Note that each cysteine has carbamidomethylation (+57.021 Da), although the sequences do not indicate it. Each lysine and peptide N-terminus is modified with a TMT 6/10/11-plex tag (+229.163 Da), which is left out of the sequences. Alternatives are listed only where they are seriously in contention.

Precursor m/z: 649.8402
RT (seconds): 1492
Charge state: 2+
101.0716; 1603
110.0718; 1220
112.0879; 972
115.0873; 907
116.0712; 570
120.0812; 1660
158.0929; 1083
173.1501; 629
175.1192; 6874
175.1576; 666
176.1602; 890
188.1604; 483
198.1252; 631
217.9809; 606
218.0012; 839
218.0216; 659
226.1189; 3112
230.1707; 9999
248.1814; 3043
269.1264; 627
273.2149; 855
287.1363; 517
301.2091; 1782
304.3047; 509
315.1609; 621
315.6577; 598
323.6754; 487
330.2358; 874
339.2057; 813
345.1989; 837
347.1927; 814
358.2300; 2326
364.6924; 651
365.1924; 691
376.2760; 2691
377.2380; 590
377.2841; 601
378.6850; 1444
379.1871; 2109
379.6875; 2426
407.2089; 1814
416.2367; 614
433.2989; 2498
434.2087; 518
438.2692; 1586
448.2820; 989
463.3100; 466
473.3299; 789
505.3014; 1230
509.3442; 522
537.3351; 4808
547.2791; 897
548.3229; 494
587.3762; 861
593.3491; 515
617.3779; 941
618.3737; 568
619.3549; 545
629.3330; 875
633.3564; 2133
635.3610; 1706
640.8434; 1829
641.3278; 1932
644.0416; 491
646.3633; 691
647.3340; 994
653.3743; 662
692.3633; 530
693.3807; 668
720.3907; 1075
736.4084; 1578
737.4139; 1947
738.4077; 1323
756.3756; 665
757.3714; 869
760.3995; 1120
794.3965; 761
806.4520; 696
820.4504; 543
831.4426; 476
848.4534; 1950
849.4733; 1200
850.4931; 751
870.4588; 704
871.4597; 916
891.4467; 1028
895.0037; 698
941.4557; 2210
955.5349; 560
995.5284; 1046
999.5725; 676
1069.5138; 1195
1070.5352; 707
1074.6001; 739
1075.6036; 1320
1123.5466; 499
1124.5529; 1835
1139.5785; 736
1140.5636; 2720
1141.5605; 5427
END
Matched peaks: 101.07 (immonium Q), 112.09 (immonium R-NH3), 120.08 (immonium F), 158.09 (y1-NH3), 175.12 (y1), 230.17 (cleaved tag), 287.14 (y2-NH3), 330.24 (a1), 358.23 (b1), 434.21 (y3-NH3), 505.30 (b2), 633.36 (b3), 640.84 (precursor-H2O 2+), 641.33 (precursor-NH3 2+), 720.39 (b4), 820.45 (a5), 848.45 (b5), 941.46 (y7), 995.53 (b6), 1124.55 (b7)
Best candidate: QFQSQFER
Estimated confidence: confident, 99%
Molecular formula: C55[13C]4H88N15[15N]O17 | Calculated monoisotopic mass: 1297.6618 Da | Mass error: +3.1 ppm | Matched intensity: 32% | Bond coverage: 7 of 7 | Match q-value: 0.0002 | Protein: Phosphatidylinositol 4-kinase type 2-beta (Pi4k2b, Q5XIL2) | Protein positions: 281-288 | Protein's organism: Rattus norvegicus | Order not shown by the fragments: none
Probably mixed in: M[Oxidation]HNQIPQITSDGK/3 at m/z 648.35, with 376.28 (y1), 433.30 (y2), 548.32 (y3), 635.36 (y4), 736.41 (y5), 1074.60 (y8)

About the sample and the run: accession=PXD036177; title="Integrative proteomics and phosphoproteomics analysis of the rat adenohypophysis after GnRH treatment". Source organism: Rattus norvegicus. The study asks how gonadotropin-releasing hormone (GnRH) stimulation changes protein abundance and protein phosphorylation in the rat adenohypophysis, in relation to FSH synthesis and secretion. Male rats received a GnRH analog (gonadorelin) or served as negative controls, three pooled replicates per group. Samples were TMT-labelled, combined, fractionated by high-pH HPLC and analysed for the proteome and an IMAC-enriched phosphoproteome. Sample details: material: adenohypophysis; multiplexed conditions: negative control and GnRH (gonadorelin) treated. The peptides result from digestion with trypsin. These are HCD spectra acquired on Q Exactive HF.